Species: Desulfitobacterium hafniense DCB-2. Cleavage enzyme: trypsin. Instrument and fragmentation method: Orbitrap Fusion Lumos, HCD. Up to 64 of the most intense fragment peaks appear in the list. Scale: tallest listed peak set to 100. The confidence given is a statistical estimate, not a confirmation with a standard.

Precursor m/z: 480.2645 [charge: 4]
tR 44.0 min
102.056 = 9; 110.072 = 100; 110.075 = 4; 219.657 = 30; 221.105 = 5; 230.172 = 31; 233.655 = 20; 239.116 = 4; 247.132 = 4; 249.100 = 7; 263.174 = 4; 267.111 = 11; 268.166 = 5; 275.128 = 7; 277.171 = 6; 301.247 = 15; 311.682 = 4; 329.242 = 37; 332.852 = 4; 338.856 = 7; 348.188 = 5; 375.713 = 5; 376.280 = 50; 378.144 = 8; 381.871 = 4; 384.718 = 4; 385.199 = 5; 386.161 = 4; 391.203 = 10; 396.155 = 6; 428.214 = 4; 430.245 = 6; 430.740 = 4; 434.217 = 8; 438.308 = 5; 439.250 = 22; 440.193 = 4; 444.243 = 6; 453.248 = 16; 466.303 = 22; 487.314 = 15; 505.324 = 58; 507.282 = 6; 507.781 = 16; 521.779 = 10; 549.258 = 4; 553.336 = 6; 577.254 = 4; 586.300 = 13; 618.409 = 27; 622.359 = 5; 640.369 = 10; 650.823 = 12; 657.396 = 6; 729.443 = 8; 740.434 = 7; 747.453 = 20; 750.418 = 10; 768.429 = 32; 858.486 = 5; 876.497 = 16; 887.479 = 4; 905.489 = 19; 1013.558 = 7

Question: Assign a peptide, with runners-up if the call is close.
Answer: (+229.16)-VHSSQHHEELEK(+229.16) (very high, 99%)

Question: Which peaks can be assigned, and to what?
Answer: immonium E (102.056) | immonium H (110.072) | tag ion (230.172) | b2++ (233.655) | int. HE-CO (239.116) | int. HH-CO (247.132) | int. HE-H2O (249.100) | int. HE (267.111) | b3-H2O++ (268.166) | int. HH (275.128) | b3++ (277.171) | a1 (301.247) | b4-H2O++ (311.682) | b1 (329.242) | b7+++ (348.188) | b5-H2O++ (375.713) | y1 (376.280) | int. HEE-H2O (378.144) | b5++ (384.718) | b8+++ (391.203) | int. HEE (396.155) | b9+++ (434.217) | a2 (438.308) | int. HSSQ (440.193) | b6-H2O++ (444.243) | b6++ (453.248) | b2 (466.303) | y2-H2O (487.314) | y2 (505.324) | y6++ (507.282) | b7++ (521.779) | b3 (553.336) | b8++ (586.300) | y3 (618.409) | b4-H2O (622.359) | b4 (640.369) | b9++ (650.823) | y4-H2O (729.443) | a5 (740.434) | y4 (747.453) | b5-H2O (750.418) | b5 (768.429) | y5-H2O (858.486) | y5 (876.497) | b6-H2O (887.479) | b6 (905.489) | y6 (1013.558)

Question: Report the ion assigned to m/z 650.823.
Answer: m/z: 650.823 | Ion: b9++ | Description: the first 9 residues (VHSSQHHEE), charge 2+

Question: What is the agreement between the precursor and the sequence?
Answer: The calculated value is m/z 480.2600, and the resulting error is +9.3 ppm.

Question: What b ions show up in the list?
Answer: b1, b2, b3, b4, b5, b6, b7, b8 and b9.